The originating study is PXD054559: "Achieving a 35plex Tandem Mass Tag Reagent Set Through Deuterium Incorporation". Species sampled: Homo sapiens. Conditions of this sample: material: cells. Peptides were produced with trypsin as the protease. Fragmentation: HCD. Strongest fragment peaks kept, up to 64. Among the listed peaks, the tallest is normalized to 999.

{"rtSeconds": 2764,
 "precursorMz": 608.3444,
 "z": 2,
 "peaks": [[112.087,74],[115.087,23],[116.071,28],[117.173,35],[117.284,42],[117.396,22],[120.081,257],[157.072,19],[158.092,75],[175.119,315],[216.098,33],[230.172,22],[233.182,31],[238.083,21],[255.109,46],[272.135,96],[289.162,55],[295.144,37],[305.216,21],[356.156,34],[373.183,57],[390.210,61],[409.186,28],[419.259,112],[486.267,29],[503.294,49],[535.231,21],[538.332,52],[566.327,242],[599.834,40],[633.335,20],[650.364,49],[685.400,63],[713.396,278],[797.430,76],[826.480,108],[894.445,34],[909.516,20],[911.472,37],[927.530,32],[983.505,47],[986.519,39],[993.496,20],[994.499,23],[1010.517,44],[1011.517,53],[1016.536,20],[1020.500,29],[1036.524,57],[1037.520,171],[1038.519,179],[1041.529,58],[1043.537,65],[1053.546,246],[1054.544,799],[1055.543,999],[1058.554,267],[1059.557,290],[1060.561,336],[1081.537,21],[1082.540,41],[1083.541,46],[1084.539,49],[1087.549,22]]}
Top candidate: [TMTpro]-NFFLTNR
Match confidence: 99%
Theoretical neutral mass: 1214.6732 Da
Error: +0.8 ppm
Intensity explained: 33%
Backbone bonds with an ion: 6 of 6
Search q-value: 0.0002
Order not shown by the fragments: none
Fragment assignments:
112.087 immonium R-NH3
120.081 immonium F
158.092 y(1)-NH3
175.119 y(1)
272.135 y(2)-NH3
289.162 y(2)
305.216 intact tag
373.183 y(3)-NH3
390.210 y(3)
419.259 b(1)
486.267 y(4)-NH3
503.294 y(4)
538.332 a(2)
566.327 b(2)
599.834 parent-NH3++
633.335 y(5)-NH3
650.364 y(5)
685.400 a(3)
713.396 b(3)
797.430 y(6)
826.480 b(4)
909.516 b(5)-H2O
927.530 b(5)